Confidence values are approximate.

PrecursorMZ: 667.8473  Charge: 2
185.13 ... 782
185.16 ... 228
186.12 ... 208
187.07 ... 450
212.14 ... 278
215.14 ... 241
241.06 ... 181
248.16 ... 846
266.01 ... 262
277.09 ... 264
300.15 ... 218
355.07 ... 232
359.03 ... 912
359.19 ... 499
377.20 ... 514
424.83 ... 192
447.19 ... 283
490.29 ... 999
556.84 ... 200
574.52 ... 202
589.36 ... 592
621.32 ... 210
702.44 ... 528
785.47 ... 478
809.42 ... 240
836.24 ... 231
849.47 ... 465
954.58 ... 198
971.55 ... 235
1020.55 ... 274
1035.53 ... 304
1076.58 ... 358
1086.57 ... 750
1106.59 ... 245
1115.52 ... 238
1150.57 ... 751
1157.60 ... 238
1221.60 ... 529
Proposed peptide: LADGEM[Oxidation]LVLETK
Confidence in the match: 0.99
Molecular formula: C57H99N13O21S
Calculated mass: 1333.6799 Da
Intensity explained: 65%
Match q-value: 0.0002
From protein: Type III restriction enzyme, res subunit (CT1730, Q8KBQ4)
Residues: 879-890
Species: Chlorobaculum tepidum
Observed mass: 1333.680 Da
Order not fixed by the main ion series: G4-E5, T11-K12
Fragment annotation: {"248.16": "y2", "377.20": "y3", "490.29": "y4", "589.36": "y5", "702.44": "y6", "849.47": "y7", "1035.53": "y9", "1150.57": "y10", "1221.60": "y11", "185.13": "b2", "300.15": "b3", "359.19": "y3-H2O", "785.47": "y7-CH4SO", "971.55": "y9-CH4SO", "1086.57": "y10-CH4SO", "1157.60": "y11-CH4SO", "187.07": "internal-AD", "277.09": "internal-EM[Oxidation]", "447.19": "internal-GEM[Oxidation]L"}

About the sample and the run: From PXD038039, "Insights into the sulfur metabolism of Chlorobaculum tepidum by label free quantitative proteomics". The analysed material came from Chlorobaculum tepidum TLS. Sample details: material: extracellular sulfur globules; time: 20 hours post incubation. Protein cleavage by trypsin. Fragmentation by HCD.